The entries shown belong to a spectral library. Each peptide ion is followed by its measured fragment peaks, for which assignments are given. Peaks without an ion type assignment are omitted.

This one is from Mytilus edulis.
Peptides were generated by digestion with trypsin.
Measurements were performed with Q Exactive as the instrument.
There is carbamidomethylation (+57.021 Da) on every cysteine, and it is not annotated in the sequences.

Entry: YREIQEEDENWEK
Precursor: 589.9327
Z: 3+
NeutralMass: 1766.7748
mz_values: [129.1020, 130.0854, 136.0752, 147.1123, 159.0909, 217.0808, 226.0816, 227.0647, 241.0811, 244.0921, 245.0758, 258.1430, 259.0918, 276.1537, 301.1283, 303.1436, 320.1701, 345.6830, 359.1174, 421.2178, 430.1696, 432.1862, 449.2125, 462.2336, 534.3015, 559.2513, 562.2964, 576.2753, 662.3618, 687.3027, 690.3550, 705.3151, 791.3994, 819.3965, 820.3434, 931.3820, 932.3672, 1063.4684, 1078.4331]
intensity_values: [0.443, 0.187, 0.407, 0.249, 0.271, 0.065, 0.053, 0.051, 0.340, 0.135, 0.210, 0.251, 0.058, 0.162, 0.053, 0.383, 0.240, 0.095, 0.150, 0.308, 0.049, 0.142, 0.742, 0.284, 0.513, 0.103, 1.000, 0.285, 0.240, 0.207, 0.639, 0.400, 0.228, 0.392, 0.554, 0.195, 0.064, 0.058, 0.167]
label: ["y1-H2O", "y1-NH3", "imm(Y)", "y1", "imm(W)", "internal-ED-CO", "internal-EN-H2O", "internal-ED-H2O", "internal-EE-H2O", "internal-EN", "internal-ED", "y2-H2O", "internal-EE", "y2", "internal-NW", "b2-NH3", "b2", "b5 2+", "internal-DEN", "a3", "internal-ENW", "b3-NH3", "b3", "y3", "a4", "y4-NH3", "b4", "y4", "a5", "y5-H2O", "b5", "y5", "a6", "b6", "y6", "y7-H2O", "y7-NH3", "b8", "y8"]
Reliability: 0.99

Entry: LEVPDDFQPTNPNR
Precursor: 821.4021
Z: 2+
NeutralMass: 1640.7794
mz_values: [120.0805, 175.1183, 185.0914, 213.0864, 215.1382, 225.1207, 243.1331, 328.1123, 342.2028, 369.1838, 386.2127, 475.1782, 483.2280, 488.2156, 500.2549, 603.2372, 650.7948, 681.3287, 698.3557, 809.3952, 826.4134, 973.4860, 1088.5092, 1203.5347, 1283.5610, 1300.5874, 1399.6622]
intensity_values: [0.219, 0.097, 0.047, 0.157, 0.278, 0.021, 0.551, 0.228, 0.027, 0.030, 0.177, 0.151, 0.028, 0.025, 0.038, 0.113, 0.040, 0.043, 1.000, 0.040, 0.196, 0.211, 0.152, 0.131, 0.047, 0.756, 0.040]
label: ["imm(F)", "y1", "internal-PD-CO", "internal-PD", "a2", "b2-H2O", "b2", "internal-PDD", "b3", "y3-NH3", "y3", "internal-PDDF", "y4-NH3", "internal-DFQP", "y4", "internal-PDDFQ", "y11 2+", "y6-NH3", "y6", "y7-NH3", "y7", "y8", "y9", "y10", "y11-NH3", "y11", "y12"]
Reliability: 0.90

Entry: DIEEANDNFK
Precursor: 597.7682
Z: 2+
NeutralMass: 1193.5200
mz_values: [84.0446, 84.0810, 86.0966, 87.0556, 88.0396, 102.0549, 120.0807, 129.1020, 130.0862, 147.1125, 173.0920, 186.0871, 201.0869, 201.1228, 229.1173, 230.0762, 231.0961, 241.0810, 259.0916, 294.1803, 344.1181, 358.1611, 391.1967, 408.2217, 506.2258, 523.2485, 620.2658, 637.2936, 691.2980, 708.3280, 819.3616, 820.3402, 837.3716, 948.3959, 966.4142]
intensity_values: [0.095, 0.202, 0.355, 0.030, 0.040, 0.107, 0.097, 0.203, 0.103, 0.173, 0.031, 0.017, 0.027, 1.000, 0.163, 0.033, 0.015, 0.043, 0.043, 0.059, 0.012, 0.011, 0.036, 0.073, 0.035, 0.063, 0.030, 0.089, 0.011, 0.157, 0.028, 0.011, 0.104, 0.060, 0.151]
label: ["imm(E-H2O)", "imm(K-NH3)", "imm(L/I)", "imm(N)", "a1", "imm(E)", "imm(F)", "y1-H2O", "y1-NH3", "y1", "internal-EA-CO", "internal-AN", "internal-EA", "a2", "b2", "internal-ND", "internal-EE-CO", "internal-EE-H2O", "internal-EE", "y2", "internal-NDN", "b3", "y3-NH3", "y3", "y4-NH3", "y4", "y5-NH3", "y5", "y6-NH3", "y6", "y7-H2O", "y7-NH3", "y7", "y8-H2O", "y8"]
Reliability: 0.99

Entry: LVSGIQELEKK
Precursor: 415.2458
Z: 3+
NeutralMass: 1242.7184
mz_values: [86.0966, 101.0709, 102.0550, 117.0655, 129.1019, 130.0861, 143.1174, 145.0602, 147.1122, 159.1127, 171.1123, 185.1642, 187.1077, 213.1590, 215.1383, 230.1501, 240.1332, 242.1492, 243.1332, 257.1959, 258.1079, 258.1437, 275.2066, 371.1920, 378.7156, 379.2083, 386.2426, 404.2485, 444.2634, 472.7737, 500.2306, 516.2929, 517.3388, 628.3553, 646.3761, 756.4266, 757.4077, 774.4331, 887.5136, 944.5432, 1031.5676]
intensity_values: [1.000, 0.061, 0.052, 0.023, 0.302, 0.082, 0.102, 0.034, 0.113, 0.038, 0.024, 0.344, 0.015, 0.058, 0.024, 0.021, 0.095, 0.033, 0.025, 0.028, 0.035, 0.071, 0.101, 0.025, 0.023, 0.046, 0.035, 0.036, 0.019, 0.020, 0.013, 0.069, 0.057, 0.026, 0.099, 0.046, 0.120, 0.120, 0.019, 0.024, 0.026]
label: ["imm(L/I)", "imm(Q)", "imm(E)", "internal-SG-CO", "y1-H2O", "y1-NH3", "internal-GI-CO", "internal-SG", "y1", "internal-VS-CO", "internal-GI", "a2", "internal-VS", "b2", "internal-EL-CO", "internal-EK-CO", "internal-EK-H2O", "internal-IQ", "internal-EL", "y2-H2O", "internal-QE", "internal-EK", "y2", "internal-IQE", "y6-H2O 2+", "y6-NH3 2+", "y3-H2O", "y3", "y7 2+", "y8 2+", "internal-QELE", "y9 2+", "y4", "y5-H2O", "y5", "y6-H2O", "y6-NH3", "y6", "y7", "y8", "y9"]
Reliability: 0.99